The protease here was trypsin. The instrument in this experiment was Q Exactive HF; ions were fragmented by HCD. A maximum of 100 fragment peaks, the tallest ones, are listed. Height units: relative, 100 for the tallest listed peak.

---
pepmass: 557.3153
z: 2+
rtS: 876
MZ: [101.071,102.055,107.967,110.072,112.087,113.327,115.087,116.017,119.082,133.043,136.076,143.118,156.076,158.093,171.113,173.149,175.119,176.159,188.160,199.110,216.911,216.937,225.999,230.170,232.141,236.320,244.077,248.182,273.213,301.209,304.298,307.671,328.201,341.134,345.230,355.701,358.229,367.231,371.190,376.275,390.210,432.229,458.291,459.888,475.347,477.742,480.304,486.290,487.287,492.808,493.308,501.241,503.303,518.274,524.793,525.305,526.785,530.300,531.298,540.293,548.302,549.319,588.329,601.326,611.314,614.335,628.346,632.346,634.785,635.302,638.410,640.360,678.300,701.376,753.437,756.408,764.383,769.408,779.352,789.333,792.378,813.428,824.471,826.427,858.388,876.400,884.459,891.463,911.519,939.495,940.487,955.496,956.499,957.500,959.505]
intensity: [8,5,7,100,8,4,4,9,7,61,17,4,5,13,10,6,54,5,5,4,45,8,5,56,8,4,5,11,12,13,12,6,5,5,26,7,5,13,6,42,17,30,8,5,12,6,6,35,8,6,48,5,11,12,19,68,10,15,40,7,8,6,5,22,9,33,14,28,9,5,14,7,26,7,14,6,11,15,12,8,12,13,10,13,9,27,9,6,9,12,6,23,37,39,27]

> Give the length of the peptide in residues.
9 residues.

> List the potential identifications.
[TMT6plex]-AGQPGEGLR
P(correct): 99%

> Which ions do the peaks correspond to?
101.071 immonium Q; 102.055 immonium E; 112.087 immonium R-NH3; 158.093 y1-NH3; 175.119 y1; 230.170 intact tag; 273.213 a1; 301.209 b1; 328.201 y3-NH3; 345.230 y3; 358.229 b2; 458.291 a3; 486.290 b3; 531.298 y5; 548.302 prec-H2O++; 611.314 y6-NH3; 628.346 y6; 640.360 b5; 756.408 y7; 769.408 b6; 813.428 y8; 826.427 b7